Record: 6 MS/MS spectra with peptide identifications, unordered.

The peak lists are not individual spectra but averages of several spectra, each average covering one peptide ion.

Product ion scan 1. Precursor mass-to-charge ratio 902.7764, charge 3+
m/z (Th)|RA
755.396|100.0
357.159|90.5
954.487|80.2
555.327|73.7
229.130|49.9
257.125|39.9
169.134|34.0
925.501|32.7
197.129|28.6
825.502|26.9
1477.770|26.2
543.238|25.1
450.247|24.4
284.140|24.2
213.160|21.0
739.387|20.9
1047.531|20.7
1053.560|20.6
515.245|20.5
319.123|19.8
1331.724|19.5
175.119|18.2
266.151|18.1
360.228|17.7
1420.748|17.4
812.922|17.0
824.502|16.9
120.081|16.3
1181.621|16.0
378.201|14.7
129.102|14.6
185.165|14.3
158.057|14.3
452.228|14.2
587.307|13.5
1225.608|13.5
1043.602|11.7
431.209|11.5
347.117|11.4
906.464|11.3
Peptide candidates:
- (+43.01)-GGVPVC(+57.02)WPWFGPAAQQGLPAHGFAR, 0.99
Explained intensity: 74%
Peak annotations: 120.081: imm. F; 158.057: b2; 169.134: internal VP-CO; 175.119: y1; 197.129: internal VP; 229.130: a3; 257.125: b3; 284.140: internal WP; 319.123: internal C(+57.02)W-CO; 347.117: internal C(+57.02)W; 357.159: internal PVC(+57.02); 378.201: y7++; 431.209: internal PWF; 450.247: y4; 543.238: internal PVC(+57.02)W; 587.307: y5; 739.387: y15++; 755.396: y7; 812.922: y16++; 925.501: y9; 954.487: y18++; 1047.531: y19++; 1053.560: y10; 1181.621: y11; 1225.608: y22++; 1420.748: y14; 1477.770: y15

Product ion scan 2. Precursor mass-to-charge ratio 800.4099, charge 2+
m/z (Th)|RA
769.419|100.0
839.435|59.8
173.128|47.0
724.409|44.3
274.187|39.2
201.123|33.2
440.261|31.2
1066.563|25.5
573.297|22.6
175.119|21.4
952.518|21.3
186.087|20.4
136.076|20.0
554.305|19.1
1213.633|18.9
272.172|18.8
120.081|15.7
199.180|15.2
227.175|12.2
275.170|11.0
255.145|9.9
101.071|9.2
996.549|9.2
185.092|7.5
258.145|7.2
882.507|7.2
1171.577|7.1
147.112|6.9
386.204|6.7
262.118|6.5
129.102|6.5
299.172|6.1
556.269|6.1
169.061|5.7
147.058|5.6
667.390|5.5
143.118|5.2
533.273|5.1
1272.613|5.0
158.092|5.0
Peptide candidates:
- SLGQF(+0.98)NLDGINPAPR, 0.99
Explained intensity: 56%
Peak annotations: 101.071: imm. Q; 120.081: imm. F; 158.092: y1-NH3; 173.128: a2; 175.119: y1; 186.087: internal GQ; 201.123: b2; 255.145: y2-NH3; 258.145: b3; 272.172: y2; 299.172: internal LGQ; 386.204: b4; 440.261: y4; 554.305: y5; 667.390: y6; 724.409: y7; 839.435: y8; 952.518: y9; 1066.563: y10

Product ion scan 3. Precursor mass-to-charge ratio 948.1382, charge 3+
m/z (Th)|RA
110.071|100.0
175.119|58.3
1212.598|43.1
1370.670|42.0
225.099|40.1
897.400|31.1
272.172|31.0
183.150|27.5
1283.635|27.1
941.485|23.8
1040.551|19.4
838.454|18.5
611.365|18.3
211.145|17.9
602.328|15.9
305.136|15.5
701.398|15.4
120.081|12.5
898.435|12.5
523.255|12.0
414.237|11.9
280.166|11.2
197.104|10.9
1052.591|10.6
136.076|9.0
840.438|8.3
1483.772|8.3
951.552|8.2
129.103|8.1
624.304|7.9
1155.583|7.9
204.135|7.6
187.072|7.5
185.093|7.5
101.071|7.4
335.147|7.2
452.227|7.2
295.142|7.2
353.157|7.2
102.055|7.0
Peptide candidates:
- VQEM(+15.99)KAESKGASPLSAGDVTNDLSHVR, 0.90
Explained intensity: 63%
Peak annotations: 101.071: imm. Q; 102.055: imm. E; 110.071: imm. H; 175.119: y1; 183.150: internal PL-CO; 185.093: internal SP; 197.104: internal SH-CO; 211.145: internal PL; 225.099: internal SH; 611.365: y5; 840.438: y7; 941.485: y8; 1040.551: y9; 1155.583: y10; 1212.598: y11; 1283.635: y12; 1370.670: y13; 1483.772: y14

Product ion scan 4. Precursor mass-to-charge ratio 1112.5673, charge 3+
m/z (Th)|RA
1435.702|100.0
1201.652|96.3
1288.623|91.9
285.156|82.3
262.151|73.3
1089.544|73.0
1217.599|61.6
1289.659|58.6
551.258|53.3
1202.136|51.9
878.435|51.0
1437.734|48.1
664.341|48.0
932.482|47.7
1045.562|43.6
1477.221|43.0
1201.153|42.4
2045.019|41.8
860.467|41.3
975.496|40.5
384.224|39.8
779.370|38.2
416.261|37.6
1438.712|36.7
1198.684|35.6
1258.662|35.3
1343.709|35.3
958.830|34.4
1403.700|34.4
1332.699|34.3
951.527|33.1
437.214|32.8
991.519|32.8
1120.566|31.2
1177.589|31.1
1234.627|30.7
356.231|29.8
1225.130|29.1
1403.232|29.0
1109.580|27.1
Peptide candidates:
- (+56.03)-LNVMQNLLTAHPDVQAVFAQNDEMALGALR, 0.90
Explained intensity: 32%
Peak annotations: 416.261: y4; 860.467: y8; 975.496: y9; 1089.544: y10; 1177.589: y22++; 1217.599: y11; 1225.130: y23-H2O++; 1288.623: y12; 1435.702: y13; 1477.221: y27++; 2045.019: y19

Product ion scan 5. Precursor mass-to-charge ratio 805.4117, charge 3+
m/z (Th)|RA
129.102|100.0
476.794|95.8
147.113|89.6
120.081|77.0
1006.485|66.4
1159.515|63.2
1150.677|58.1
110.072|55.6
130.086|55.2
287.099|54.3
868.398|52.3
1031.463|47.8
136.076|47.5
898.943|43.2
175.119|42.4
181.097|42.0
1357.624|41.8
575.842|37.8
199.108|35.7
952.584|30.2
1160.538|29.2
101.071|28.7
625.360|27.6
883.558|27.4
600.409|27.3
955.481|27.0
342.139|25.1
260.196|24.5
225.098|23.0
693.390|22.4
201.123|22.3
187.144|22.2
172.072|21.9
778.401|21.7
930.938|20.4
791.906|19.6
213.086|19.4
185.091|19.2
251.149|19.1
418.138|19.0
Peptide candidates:
- GNDMISHLYQPMS(+57.02)PSVLNLIK, 0.99
Explained intensity: 51%
Peak annotations: 101.071: imm. Q; 110.072: imm. H; 129.102: y1-H2O; 130.086: y1-NH3; 136.076: imm. Y; 147.113: y1; 172.072: b2; 185.091: internal PS; 187.144: y3++; 201.123: internal IS; 225.098: internal SH; 251.149: internal HL; 260.196: y2; 287.099: b3; 418.138: b4; 600.409: y5; 868.398: b8; 883.558: y8; 1031.463: b9; 1159.515: b10

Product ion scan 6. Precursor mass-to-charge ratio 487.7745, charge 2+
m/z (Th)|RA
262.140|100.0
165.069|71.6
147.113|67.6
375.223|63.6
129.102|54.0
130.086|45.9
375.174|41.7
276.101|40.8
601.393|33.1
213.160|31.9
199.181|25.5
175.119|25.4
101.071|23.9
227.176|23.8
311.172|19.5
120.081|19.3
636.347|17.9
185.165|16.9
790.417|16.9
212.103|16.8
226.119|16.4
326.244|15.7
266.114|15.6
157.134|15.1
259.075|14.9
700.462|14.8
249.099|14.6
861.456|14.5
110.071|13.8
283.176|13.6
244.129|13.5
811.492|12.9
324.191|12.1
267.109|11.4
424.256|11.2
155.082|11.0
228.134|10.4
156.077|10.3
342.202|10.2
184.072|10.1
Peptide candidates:
- IAGPFSQVR, 0.90
Explained intensity: 13%
Peak annotations: 101.071: imm. Q; 120.081: imm. F; 157.134: a2; 175.119: y1; 636.347: y5; 790.417: y7; 861.456: y8

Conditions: The sample was sourced from Escherichia coli. Peptides were fragmented with HCD.